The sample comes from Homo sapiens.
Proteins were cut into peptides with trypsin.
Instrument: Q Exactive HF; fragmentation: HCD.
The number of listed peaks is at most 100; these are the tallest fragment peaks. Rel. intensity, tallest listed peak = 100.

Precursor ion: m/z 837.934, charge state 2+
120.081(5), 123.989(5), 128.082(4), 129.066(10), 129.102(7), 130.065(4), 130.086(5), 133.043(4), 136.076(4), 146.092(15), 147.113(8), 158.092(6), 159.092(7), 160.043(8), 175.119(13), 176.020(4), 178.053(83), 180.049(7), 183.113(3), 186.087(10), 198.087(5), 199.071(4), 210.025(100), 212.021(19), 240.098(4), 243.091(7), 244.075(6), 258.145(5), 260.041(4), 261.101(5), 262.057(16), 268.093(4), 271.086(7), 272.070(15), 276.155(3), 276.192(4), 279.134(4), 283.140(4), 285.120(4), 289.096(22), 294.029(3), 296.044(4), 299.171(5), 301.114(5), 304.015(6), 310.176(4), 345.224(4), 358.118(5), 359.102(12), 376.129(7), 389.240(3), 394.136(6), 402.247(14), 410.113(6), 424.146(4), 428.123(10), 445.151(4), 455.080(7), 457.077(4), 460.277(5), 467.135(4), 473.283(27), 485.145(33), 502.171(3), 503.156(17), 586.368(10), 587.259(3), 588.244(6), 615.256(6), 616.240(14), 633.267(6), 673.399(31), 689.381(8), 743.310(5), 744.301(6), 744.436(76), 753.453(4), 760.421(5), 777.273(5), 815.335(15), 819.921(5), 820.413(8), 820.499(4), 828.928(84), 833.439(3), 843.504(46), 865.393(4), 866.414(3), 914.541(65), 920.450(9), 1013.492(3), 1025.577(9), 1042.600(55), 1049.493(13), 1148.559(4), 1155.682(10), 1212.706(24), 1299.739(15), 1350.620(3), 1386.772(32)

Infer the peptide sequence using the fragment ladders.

The 2+ precursor at m/z 837.934 corresponds to a neutral mass of 1673.853 Da.

y series from the C-terminal end, starting value H2O + H+ (19.018):
y1 175.119: +156.101 = R
y3 345.224: +170.105 = a gap consistent with A + V, or G + L/I
y4 402.247: +57.023 = G
y5 473.283: +71.036 = A
y6 586.368: +113.085 = L/I
y7 673.399: +87.031 = S
y8 744.436: +71.037 = A
y9 843.504: +99.068 = V
y10 914.541: +71.037 = A
y11 1042.600: +128.059 = Q
y12 1155.682: +113.082 = L/I
y13 1212.706: +57.024 = G
y14 1299.739: +87.033 = S
y15 1386.772: +87.033 = S
Delta mass, final y ion to intact peptide (MH+): 288.09 = a gap consistent with C(+57.02) + Q

b ions: N-terminus first, starting mass one proton (1.007):
b2 289.096: +288.089 = a gap consistent with C(+57.02) + Q
b3 376.129: +87.033 = S
b? 633.267: +257.138 = a gap consistent with E + K, or R + T

The steps fix <gap 288.089>SSGLQAVASLAG<gap 170.105>R, where a mass stands for residues that they leave open. L = Leu or Ile.

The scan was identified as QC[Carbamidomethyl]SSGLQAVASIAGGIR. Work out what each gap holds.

The gap of 288.089 is QC[Carbamidomethyl], calculated 288.089.
The gap of 170.105 is GI, calculated 170.106.
Its calculated mass is 1673.852 Da, and the precursor gives 1673.853.

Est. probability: 0.99
Fragment annotation: parent-H2O^2 (828.928), y8 (744.436), y10 (914.541), y11 (1042.600), y9 (843.504), y15 (1386.772), y7 (673.399), y5 (473.283), y13 (1212.706), b2 (289.096), b5-NH3 (503.156), b8-NH3 (815.335), y14 (1299.739), b2-NH3 (272.070), y4 (402.247), b6-NH3 (616.240), y1 (175.119), b3-NH3 (359.102), y12 (1155.682), y6 (586.368), int AG (129.066), int AGG (186.087), y11-NH3 (1025.577), b3 (376.129), b2-H2O (271.086), b7-NH3 (744.301), y1-NH3 (158.092), b6 (633.267), b6-H2O (615.256), int SGL (258.145), b7-H2O (743.310), a2 (261.101), b3-H2O (358.118), int GLQ (299.171), immonium C(cam) (133.043), y3 (345.224), b4-H2O (445.151), b5-H2O (502.171)